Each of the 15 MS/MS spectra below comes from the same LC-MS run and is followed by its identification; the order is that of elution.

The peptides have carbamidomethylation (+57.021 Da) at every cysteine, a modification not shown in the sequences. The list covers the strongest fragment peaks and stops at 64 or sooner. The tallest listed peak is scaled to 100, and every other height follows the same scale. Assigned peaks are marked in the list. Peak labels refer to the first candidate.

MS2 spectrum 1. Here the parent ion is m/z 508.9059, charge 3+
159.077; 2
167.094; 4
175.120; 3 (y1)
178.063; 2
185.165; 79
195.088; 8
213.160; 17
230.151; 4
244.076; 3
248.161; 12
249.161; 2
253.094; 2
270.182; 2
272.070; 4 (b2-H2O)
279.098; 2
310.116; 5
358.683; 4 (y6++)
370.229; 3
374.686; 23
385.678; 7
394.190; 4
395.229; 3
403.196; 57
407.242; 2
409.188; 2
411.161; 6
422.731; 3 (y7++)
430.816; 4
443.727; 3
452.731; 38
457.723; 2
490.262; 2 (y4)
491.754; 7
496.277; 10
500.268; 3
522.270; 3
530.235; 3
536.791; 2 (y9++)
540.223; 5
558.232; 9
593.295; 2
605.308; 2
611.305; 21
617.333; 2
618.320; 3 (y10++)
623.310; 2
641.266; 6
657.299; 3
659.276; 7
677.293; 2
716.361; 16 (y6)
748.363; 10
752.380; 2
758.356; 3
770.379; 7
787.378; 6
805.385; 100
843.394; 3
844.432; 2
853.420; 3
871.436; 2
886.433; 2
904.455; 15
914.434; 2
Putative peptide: ECYDIKPESVER
Certainty: 90%
Theoretical neutral mass: 1523.6926 Da
Precursor mass error: +2.1 ppm
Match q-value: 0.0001

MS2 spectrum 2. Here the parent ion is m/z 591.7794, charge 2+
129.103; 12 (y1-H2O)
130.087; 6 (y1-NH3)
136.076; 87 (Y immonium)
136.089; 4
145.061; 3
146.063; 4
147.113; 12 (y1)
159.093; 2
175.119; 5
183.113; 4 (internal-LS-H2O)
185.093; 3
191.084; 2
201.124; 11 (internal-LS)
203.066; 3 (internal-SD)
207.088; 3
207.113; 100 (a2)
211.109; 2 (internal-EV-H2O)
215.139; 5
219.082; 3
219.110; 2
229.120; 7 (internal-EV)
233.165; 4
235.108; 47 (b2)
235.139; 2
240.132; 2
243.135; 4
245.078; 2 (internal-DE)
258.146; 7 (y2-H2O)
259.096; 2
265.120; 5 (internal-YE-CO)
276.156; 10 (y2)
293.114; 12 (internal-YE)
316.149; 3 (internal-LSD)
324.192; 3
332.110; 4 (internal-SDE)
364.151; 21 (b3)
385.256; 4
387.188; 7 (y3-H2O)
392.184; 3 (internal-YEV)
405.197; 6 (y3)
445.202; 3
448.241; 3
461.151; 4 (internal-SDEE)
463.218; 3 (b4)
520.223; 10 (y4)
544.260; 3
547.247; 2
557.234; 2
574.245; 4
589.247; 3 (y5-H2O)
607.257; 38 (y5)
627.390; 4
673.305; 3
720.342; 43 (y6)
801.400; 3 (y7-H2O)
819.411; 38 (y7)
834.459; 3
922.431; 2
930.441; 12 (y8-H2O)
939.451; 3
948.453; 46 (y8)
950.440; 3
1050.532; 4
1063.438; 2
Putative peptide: AYEVLSDEEK
Certainty: 99%
Theoretical neutral mass: 1181.5452 Da
Precursor mass error: -0.8 ppm
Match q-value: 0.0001

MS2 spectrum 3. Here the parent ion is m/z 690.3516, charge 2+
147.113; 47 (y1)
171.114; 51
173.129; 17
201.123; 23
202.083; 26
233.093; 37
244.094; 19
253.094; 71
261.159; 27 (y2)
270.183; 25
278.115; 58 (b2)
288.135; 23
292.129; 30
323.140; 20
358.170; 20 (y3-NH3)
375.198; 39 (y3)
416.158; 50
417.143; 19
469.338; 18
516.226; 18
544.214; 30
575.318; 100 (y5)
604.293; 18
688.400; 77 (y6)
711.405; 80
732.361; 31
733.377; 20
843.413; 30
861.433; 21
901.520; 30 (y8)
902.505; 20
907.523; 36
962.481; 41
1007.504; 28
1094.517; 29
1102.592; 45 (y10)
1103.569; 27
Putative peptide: YNSNNVISINNK
Certainty: 99%
Theoretical neutral mass: 1378.6841 Da
Precursor mass error: +3.3 ppm
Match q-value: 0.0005

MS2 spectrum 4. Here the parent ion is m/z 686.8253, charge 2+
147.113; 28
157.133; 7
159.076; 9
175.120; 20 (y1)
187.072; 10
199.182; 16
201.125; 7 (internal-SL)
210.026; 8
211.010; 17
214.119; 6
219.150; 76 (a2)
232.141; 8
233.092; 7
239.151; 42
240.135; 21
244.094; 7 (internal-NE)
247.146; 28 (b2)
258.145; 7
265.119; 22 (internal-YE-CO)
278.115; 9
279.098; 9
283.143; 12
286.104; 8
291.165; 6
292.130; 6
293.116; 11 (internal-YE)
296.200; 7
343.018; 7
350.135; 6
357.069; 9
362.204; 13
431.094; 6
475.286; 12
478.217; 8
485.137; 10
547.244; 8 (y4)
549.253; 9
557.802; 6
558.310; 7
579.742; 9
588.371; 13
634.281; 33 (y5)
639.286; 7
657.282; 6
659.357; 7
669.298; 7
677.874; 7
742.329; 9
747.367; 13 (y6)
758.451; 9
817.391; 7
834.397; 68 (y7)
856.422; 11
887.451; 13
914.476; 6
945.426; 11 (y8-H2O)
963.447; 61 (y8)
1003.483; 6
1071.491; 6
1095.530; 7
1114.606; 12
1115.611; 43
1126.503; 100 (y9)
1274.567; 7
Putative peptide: VFYESLSNEER
Certainty: 99%
Theoretical neutral mass: 1371.6307 Da
Precursor mass error: +3.9 ppm
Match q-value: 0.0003

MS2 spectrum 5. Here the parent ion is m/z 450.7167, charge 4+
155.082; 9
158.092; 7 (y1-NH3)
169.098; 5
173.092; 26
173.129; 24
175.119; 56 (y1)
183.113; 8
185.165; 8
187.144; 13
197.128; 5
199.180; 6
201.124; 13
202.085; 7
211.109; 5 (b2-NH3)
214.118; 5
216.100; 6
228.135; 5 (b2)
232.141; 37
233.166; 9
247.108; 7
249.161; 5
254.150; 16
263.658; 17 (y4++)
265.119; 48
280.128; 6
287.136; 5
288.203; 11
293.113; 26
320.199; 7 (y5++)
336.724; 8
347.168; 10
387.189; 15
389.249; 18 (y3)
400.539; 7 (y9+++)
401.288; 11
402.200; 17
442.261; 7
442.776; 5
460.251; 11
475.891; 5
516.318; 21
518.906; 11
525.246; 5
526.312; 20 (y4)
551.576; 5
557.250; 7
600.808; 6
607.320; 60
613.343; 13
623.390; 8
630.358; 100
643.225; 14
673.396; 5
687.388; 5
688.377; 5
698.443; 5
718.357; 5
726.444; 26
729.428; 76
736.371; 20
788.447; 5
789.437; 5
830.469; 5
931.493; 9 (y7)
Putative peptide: LNEEDHMYEIHLTR
Certainty: 99%
Theoretical neutral mass: 1798.8308 Da
Precursor mass error: +3.8 ppm
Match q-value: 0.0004

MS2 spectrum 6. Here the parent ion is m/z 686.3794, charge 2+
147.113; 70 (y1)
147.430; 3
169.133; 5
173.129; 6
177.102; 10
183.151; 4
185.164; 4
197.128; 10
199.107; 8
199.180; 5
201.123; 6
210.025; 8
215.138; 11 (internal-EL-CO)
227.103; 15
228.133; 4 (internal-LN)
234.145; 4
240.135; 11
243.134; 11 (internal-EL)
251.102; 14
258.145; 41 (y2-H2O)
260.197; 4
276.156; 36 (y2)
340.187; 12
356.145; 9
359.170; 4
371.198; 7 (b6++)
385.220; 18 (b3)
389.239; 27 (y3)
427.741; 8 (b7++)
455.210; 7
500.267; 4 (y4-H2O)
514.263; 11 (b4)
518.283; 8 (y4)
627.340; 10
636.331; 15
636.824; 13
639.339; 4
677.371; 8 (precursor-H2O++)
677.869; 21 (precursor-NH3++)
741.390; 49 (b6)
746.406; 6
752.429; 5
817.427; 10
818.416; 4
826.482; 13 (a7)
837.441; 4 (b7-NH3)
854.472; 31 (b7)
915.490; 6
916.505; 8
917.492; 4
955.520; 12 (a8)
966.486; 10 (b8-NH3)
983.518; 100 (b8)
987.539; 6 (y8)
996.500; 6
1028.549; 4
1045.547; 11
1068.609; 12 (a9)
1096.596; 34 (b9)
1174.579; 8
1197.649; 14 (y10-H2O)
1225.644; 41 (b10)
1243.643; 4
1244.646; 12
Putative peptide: RIDELNLELEK
Certainty: 99%
Theoretical neutral mass: 1370.7405 Da
Precursor mass error: +2.7 ppm
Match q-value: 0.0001

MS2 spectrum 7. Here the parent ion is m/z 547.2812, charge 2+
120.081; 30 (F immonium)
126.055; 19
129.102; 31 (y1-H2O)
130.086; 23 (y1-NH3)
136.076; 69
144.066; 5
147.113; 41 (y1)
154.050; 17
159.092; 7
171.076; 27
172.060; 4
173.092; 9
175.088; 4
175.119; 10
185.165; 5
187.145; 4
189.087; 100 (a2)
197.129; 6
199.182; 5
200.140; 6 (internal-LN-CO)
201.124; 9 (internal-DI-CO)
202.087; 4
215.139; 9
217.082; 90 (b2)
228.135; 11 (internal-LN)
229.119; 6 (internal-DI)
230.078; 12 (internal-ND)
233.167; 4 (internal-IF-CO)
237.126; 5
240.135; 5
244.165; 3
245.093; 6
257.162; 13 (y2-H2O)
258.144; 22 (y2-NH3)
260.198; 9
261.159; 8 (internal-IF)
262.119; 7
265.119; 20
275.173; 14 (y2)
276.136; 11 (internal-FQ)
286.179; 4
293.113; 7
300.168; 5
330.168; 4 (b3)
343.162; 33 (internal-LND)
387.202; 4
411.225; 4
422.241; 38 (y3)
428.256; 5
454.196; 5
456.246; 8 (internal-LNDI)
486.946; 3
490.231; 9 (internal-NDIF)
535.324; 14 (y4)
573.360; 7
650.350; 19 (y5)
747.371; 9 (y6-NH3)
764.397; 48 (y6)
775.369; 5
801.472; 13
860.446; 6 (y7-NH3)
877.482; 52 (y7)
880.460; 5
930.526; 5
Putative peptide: SELNDIFQK
Certainty: 99%
Theoretical neutral mass: 1092.5451 Da
Precursor mass error: +2.5 ppm
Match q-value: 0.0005

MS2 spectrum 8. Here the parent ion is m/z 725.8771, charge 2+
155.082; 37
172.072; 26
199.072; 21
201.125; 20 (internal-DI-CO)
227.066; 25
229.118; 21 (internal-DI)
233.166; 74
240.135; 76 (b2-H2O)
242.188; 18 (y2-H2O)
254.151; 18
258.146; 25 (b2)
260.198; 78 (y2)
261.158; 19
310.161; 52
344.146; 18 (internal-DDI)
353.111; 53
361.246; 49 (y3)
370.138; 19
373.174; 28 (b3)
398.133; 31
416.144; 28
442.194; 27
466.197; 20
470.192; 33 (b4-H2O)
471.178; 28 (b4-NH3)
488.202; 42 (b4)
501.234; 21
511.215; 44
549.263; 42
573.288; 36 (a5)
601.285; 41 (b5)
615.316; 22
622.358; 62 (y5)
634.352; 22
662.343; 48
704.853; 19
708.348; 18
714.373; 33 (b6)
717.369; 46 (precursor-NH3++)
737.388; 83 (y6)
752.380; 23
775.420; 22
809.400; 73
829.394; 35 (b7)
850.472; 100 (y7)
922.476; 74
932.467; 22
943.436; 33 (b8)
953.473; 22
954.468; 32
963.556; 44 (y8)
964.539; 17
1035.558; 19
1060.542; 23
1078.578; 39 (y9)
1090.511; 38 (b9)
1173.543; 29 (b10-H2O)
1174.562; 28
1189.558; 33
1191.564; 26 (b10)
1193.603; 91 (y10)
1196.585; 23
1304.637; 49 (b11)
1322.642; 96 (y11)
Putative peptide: KEDDIIDNFTLK
Certainty: 99%
Theoretical neutral mass: 1449.7351 Da
Precursor mass error: +3.1 ppm
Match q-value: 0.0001

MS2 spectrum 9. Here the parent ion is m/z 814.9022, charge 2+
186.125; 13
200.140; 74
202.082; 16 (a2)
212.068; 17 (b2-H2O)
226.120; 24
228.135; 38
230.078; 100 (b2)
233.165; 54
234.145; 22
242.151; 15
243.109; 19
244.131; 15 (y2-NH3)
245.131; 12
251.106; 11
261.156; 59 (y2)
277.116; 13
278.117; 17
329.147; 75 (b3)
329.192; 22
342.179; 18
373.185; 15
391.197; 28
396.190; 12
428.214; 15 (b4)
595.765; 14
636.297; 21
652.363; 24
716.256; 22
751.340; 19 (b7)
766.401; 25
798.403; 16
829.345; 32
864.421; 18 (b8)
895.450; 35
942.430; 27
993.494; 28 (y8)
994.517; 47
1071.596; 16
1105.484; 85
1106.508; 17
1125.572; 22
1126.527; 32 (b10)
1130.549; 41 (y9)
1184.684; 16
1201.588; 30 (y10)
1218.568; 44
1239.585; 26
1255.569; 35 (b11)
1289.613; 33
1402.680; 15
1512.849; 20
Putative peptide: DNVVAHDIFDEINK
Certainty: 99%
Theoretical neutral mass: 1627.7842 Da
Precursor mass error: +3.5 ppm
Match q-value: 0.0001

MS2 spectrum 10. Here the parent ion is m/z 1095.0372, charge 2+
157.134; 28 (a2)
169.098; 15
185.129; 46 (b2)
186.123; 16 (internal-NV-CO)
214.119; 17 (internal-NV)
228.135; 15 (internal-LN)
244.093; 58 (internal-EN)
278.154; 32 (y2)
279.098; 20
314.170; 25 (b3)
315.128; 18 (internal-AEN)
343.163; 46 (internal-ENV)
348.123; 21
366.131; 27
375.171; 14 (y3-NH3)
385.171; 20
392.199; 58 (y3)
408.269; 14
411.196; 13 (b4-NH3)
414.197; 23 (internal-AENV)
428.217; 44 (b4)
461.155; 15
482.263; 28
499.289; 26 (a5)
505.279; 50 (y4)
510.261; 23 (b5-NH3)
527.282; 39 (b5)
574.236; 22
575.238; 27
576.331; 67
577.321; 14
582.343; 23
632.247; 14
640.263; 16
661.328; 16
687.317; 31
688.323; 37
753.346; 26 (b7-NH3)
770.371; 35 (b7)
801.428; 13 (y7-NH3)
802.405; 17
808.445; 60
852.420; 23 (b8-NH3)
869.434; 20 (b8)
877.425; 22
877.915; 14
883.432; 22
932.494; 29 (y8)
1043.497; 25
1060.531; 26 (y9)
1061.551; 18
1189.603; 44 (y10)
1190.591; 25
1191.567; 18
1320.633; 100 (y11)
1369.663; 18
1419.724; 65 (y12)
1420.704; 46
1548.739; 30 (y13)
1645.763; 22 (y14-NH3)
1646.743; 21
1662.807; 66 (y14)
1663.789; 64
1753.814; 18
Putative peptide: LAENVNEVMEQNELALNMK
Certainty: 99%
Theoretical neutral mass: 2188.0504 Da
Precursor mass error: +4.3 ppm
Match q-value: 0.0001

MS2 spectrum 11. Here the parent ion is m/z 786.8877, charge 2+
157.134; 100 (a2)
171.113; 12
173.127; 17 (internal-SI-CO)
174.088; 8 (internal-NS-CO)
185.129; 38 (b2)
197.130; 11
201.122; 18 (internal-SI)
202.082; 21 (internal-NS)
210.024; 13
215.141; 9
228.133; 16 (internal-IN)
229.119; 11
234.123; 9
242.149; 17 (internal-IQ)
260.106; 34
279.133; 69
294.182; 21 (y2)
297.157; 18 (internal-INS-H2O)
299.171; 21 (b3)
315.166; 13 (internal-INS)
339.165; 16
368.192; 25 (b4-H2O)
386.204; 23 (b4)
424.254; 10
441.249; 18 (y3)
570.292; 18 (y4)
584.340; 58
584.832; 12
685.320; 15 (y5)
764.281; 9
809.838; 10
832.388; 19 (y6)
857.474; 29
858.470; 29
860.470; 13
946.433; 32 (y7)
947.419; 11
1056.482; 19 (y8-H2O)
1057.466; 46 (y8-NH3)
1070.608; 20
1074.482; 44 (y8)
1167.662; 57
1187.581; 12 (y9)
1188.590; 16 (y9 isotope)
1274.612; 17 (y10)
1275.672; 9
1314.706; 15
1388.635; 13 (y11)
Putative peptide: AINSIQNFDEFFK
Certainty: 99%
Theoretical neutral mass: 1571.7620 Da
Precursor mass error: -0.7 ppm
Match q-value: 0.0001

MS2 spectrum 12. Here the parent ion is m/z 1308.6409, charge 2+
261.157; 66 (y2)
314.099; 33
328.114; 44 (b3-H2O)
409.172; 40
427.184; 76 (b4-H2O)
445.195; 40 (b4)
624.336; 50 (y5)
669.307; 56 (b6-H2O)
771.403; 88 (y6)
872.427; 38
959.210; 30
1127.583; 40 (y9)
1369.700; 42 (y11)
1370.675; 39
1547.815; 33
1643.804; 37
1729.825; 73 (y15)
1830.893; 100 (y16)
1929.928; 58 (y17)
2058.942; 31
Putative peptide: EESVIEVTSSSVNQENIFSYINK
Certainty: 90%
Theoretical neutral mass: 2615.2603 Da
Precursor mass error: +2.7 ppm
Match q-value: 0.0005

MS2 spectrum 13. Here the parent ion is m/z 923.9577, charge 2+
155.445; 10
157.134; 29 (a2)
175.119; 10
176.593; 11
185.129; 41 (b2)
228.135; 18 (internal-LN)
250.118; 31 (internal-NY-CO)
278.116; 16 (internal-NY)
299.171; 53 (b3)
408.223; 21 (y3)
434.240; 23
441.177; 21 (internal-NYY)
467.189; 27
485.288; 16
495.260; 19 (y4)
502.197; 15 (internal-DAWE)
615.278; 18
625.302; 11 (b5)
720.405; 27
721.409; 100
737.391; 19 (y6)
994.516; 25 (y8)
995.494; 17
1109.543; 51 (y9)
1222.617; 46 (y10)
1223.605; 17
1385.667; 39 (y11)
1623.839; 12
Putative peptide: ALNYYIDAWEISNFK
Certainty: 99%
Theoretical neutral mass: 1845.8938 Da
Precursor mass error: +3.8 ppm
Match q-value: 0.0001

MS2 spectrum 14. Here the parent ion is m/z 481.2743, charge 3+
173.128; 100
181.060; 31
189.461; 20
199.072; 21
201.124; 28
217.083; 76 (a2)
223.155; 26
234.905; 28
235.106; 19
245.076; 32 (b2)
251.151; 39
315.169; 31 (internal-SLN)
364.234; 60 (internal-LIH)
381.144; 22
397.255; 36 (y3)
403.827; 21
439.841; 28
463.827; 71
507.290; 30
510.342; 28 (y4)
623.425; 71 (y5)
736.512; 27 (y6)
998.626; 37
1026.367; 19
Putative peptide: DESLNFLLIHLK
Certainty: 90%
Theoretical neutral mass: 1440.7977 Da
Precursor mass error: +2.4 ppm
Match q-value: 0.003

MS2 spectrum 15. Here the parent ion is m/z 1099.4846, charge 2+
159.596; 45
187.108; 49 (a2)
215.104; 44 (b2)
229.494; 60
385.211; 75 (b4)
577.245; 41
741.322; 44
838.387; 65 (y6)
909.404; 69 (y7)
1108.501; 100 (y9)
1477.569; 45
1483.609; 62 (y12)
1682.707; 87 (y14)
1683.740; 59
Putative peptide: DVLGMAQDEMAQAFEDWNK
Certainty: 90%
Theoretical neutral mass: 2196.9456 Da
Precursor mass error: +4.1 ppm
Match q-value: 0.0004

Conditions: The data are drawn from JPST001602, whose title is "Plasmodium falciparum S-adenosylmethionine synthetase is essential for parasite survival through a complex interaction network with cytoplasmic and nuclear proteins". Conditions of this sample: organism: Plasmodium falciparum; strain: NF54; extract: streptavidin pull-down of biotinylated proteins; method: nanoLC-MS/MS Orbitrap Exploris 480 DDA positive mode. Digestion of the proteins employed trypsin. Fragmentation was done with HCD.